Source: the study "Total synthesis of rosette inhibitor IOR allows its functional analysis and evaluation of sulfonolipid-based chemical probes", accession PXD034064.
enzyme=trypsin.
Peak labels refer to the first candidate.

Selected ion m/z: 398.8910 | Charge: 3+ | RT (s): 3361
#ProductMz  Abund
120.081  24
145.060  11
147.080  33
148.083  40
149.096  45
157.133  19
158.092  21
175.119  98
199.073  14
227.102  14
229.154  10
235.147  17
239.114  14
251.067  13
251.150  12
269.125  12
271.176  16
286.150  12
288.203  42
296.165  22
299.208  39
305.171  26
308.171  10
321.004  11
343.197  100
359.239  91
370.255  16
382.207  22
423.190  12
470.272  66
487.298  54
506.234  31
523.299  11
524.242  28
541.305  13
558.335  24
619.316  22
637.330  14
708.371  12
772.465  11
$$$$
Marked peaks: y1 175.119; y2 288.203; y3 359.239; y4 487.298; y5 558.335; y7 772.465; b5 524.242; b6 637.330; b7 708.371; y1-NH3 158.092; y2-NH3 271.176; y4-NH3 470.272; y5-NH3 541.305; b5-H2O 506.234; b6-H2O 619.316; a2 145.060; int(HT) 239.114; int(LH) 251.150; int(GLH) 308.171
Match: DGLHTLAQALR, near certain, 99%
Mods: none
Chemical formula: C51H87N17O16
Theoretical neutral mass: 1193.6517 Da
Error: -0.4 ppm
Share of listed intensity explained: 54%
Bond coverage: 7 of 10
Protein: C2H2-type domain-containing protein (PTSG_01341, F2U025)
Residues: 280-290
Neutral mass: 1193.651 Da